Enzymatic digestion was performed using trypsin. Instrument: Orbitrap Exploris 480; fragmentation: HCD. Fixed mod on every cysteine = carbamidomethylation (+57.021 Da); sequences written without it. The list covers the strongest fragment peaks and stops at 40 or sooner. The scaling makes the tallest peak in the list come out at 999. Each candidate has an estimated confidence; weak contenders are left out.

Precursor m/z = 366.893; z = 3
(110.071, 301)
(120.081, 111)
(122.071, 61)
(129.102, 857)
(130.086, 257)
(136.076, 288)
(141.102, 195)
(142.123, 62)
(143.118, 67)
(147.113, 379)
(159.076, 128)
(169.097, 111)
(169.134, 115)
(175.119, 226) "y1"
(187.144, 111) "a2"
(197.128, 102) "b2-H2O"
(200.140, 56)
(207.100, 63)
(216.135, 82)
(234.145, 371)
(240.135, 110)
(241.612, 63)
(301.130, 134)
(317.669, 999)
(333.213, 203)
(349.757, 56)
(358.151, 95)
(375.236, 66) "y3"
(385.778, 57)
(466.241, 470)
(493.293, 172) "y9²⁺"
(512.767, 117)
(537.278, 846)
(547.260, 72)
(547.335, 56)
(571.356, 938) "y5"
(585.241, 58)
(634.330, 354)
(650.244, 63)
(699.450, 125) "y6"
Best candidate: ITGQKPVVTR 0.99
Modified residues: none
Chemical formula: C48H87N15O14
Monoisotopic mass: 1097.6557 Da
Matched intensity: 19%
Cleavages seen: 5 of 9
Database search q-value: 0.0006
From protein: Large ribosomal subunit protein uL5 (rplE, A0A857DH85)
Protein positions: 60-69
Protein's organism: Dehalobacter restrictus